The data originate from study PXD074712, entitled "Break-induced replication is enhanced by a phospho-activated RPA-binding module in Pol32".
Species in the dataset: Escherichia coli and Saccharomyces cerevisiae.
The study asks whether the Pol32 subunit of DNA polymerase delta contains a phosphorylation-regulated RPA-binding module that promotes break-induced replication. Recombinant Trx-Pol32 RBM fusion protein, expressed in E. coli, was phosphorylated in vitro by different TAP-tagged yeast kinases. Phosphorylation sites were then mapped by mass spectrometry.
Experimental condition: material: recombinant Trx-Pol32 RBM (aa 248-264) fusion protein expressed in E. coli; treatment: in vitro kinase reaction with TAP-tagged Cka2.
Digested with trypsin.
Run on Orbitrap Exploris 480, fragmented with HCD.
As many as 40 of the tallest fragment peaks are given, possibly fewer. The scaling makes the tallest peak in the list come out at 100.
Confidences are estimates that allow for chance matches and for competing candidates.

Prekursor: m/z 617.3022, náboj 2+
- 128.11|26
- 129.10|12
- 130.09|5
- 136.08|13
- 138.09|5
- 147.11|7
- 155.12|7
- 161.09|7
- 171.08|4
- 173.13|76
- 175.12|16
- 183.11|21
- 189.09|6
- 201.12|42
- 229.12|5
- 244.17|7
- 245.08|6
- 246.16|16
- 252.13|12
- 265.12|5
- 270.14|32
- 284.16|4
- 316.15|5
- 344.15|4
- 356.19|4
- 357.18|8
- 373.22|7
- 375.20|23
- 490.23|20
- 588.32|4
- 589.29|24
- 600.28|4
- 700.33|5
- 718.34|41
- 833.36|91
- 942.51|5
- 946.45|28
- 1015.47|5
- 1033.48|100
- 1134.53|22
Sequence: VTSLDEVDEAR - confident, 99%
Modified residues: none; Elemental formula: C50H84N14O22; Calculated monoisotopic mass: 1232.5885 Da; Intensity explained: 82%; Species: Escherichia coli; Measured neutral mass: 1232.590 Da; Peptide ends: one end was not made by the enzyme; Residues whose order the peaks leave open: none
Peak labels:
- 128.11|26 (none)
- 129.10|12 (none)
- 130.09|5 (none)
- 136.08|13 (none)
- 138.09|5 (none)
- 147.11|7 (none)
- 155.12|7 (none)
- 161.09|7 (int(TS-CO))
- 171.08|4 (int(TS-H2O))
- 173.13|76 (a2)
- 175.12|16 (y1)
- 183.11|21 (b2-H2O)
- 189.09|6 (int(TS))
- 201.12|42 (b2)
- 229.12|5 (int(LD))
- 244.17|7 (none)
- 245.08|6 (int(DE))
- 246.16|16 (y2)
- 252.13|12 (none)
- 265.12|5 (none)
- 270.14|32 (b3-H2O)
- 284.16|4 (none)
- 316.15|5 (int(SLD))
- 344.15|4 (int(DEV))
- 356.19|4 (none)
- 357.18|8 (none)
- 373.22|7 (none)
- 375.20|23 (y3)
- 490.23|20 (y4)
- 588.32|4 (none)
- 589.29|24 (y5)
- 600.28|4 (none)
- 700.33|5 (y6-H2O)
- 718.34|41 (y6)
- 833.36|91 (y7)
- 942.51|5 (none)
- 946.45|28 (y8)
- 1015.47|5 (y9-H2O)
- 1033.48|100 (y9)
- 1134.53|22 (y10)